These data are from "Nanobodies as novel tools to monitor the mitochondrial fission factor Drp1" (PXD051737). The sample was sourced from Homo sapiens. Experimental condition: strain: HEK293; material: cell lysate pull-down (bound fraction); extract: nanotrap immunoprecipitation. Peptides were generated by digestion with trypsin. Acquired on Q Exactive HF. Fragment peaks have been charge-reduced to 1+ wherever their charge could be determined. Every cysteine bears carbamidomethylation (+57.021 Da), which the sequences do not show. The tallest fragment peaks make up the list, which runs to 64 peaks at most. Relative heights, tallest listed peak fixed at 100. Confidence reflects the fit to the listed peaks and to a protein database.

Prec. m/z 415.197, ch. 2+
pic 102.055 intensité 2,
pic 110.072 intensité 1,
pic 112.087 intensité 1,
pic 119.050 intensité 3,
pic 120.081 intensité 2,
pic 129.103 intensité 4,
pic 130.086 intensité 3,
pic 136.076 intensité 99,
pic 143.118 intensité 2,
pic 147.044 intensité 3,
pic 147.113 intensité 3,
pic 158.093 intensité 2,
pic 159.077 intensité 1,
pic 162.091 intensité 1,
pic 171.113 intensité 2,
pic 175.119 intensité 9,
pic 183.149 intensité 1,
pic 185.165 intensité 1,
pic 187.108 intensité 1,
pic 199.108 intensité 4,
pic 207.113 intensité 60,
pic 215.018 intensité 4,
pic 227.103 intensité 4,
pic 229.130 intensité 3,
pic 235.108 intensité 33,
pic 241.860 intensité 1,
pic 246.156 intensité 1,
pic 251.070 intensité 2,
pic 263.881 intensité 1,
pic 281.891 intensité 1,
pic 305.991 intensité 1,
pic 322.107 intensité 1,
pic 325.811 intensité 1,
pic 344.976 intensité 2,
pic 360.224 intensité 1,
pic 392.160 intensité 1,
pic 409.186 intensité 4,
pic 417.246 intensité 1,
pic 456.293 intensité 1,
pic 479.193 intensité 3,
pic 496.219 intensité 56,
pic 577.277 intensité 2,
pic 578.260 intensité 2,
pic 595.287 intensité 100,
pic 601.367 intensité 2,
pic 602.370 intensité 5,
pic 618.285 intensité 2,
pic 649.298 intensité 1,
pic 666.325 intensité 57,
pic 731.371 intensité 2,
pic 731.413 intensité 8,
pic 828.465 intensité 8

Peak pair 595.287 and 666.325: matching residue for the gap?
The distance between the peaks is 71.038, which fits the residue mass of alanine (A), 71.037.

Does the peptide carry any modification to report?
Yes. On the peptide: dioxidation on M5.

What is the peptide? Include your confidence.
1) YAVSM(diox)AR (90%)

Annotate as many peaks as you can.
y_5: 595.287
immonium Y: 136.076
a_2: 207.113
y_6: 666.325
y_4: 496.219
b_2: 235.108
y_1: 175.119
y_3: 409.186
y_2-17: 229.130
y_4-17: 479.193
y_5-17: 578.260
y_5-18: 577.277
AV-28 internal: 143.118
SM(diox) internal: 251.070
y_1-17: 158.093
AV internal: 171.113
y_3-17: 392.160
y_6-17: 649.298
y_2: 246.156
SM(diox)A internal: 322.107
VS internal: 187.108
immonium R-17: 112.087